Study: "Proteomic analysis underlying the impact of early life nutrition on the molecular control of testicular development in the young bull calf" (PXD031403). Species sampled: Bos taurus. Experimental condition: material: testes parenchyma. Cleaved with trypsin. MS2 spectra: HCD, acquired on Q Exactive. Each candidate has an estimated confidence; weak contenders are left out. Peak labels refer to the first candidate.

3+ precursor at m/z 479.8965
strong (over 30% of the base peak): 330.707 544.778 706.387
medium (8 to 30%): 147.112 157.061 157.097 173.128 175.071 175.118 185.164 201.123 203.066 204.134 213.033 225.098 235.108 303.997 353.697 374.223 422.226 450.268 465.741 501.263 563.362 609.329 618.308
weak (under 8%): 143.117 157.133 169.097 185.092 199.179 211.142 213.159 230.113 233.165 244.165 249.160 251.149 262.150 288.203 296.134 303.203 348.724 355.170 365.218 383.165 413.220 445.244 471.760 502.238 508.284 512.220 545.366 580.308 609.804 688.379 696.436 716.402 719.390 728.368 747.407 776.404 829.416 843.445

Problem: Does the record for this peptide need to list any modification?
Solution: None.

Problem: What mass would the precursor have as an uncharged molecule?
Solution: 1436.668 Da, the result of (m/z minus 1.00728) times 3.

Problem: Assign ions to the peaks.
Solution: 175.118: y1 +R | 262.150: y2 +S | 508.284: y4 +FV | 609.329: y5 +T | 706.387: y6 +P | 353.697: y6(2+) | 843.445: y7 +H | 422.226: y7(2+) | 465.741: y8(2+) +S | 501.263: y9(2+) +A | 544.778: y10(2+) +S | 618.308: y11(2+) +F | 203.066: b2 +SD | 688.379: y6-18 | 413.220: y7-18(2+) | 175.071: a2 | 225.098: int(SH) | 235.108: int(FS) | 296.134: int(ASH) | 383.165: int(SASH) | 445.244: int(PTFV)

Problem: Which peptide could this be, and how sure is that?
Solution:
#1 SDFSASHPTFVSR, probability 99%

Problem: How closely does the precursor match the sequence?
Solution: Calc. m/z 479.8968, error -0.5 ppm.